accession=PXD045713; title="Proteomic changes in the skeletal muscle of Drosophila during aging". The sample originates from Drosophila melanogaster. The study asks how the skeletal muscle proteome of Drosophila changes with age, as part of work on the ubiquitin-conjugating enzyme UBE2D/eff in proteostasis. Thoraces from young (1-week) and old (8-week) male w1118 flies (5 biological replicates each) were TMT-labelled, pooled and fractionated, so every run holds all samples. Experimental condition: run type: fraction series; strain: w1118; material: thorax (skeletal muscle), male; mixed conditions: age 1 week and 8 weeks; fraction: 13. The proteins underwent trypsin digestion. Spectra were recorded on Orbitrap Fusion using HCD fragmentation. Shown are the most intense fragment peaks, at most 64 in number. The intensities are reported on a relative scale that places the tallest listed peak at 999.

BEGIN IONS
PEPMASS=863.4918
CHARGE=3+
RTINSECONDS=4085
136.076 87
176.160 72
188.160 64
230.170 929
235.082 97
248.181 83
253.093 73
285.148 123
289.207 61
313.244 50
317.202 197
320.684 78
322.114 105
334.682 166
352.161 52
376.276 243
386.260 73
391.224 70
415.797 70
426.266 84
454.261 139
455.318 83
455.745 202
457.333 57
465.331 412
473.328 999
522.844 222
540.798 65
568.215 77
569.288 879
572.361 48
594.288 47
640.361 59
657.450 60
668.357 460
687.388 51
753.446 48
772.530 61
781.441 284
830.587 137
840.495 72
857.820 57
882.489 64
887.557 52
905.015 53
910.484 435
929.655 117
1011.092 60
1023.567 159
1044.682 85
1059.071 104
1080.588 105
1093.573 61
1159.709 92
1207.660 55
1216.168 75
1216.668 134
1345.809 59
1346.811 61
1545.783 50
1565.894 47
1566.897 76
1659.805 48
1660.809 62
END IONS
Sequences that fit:
  [+229.1629]-SHDVIEIGYSVDDVK[+229.1629]PK[+229.1629]: 0.99
Modified residues: a TMT 6/10/11-plex tag on the N-terminus, a TMT 6/10/11-plex tag on K15 and a TMT 6/10/11-plex tag on K17; Error: +2.7 ppm; Intensity explained: 83%; Backbone bonds with an ion: 15 of 16; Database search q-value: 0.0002; Source protein: Canopy b (CNPYb, Q9VVW7); Protein positions: 56-72; Precursor neutral mass: 2587.454 Da; Residues the ladder does not order: S10-V11
Fragment annotation: 136.076 -> Y immonium; 230.170 -> whole tag; 253.093 -> internal-HD; 285.148 -> b3 2+; 289.207 -> a1; 317.202 -> b1; 334.682 -> b4 2+; 352.161 -> internal-HDV; 376.276 -> y1; 391.224 -> b5 2+; 415.797 -> y3 2+; 426.266 -> a2; 454.261 -> b2; 455.318 -> y2-H2O; 455.745 -> b6 2+; 457.333 -> internal-VK[+229.1629]; 465.331 -> y4 2+; 473.328 -> y2; 522.844 -> y5 2+; 540.798 -> b8 2+; 569.288 -> b3; 572.361 -> internal-DVK[+229.1629]; 640.361 -> a4; 668.357 -> b4; 687.388 -> internal-DDVK[+229.1629]; 753.446 -> a5; 781.441 -> b5; 830.587 -> y3; 857.820 -> p-NH3 3+; 882.489 -> a6; 910.484 -> b6; 929.655 -> y4; 1023.567 -> b7; 1044.682 -> y5; 1080.588 -> b8; 1159.709 -> y6; 1345.809 -> y8; 1346.811 -> y8 13C; 1565.894 -> y10; 1566.897 -> y10 13C; 1659.805 -> b13; 1660.809 -> b13 13C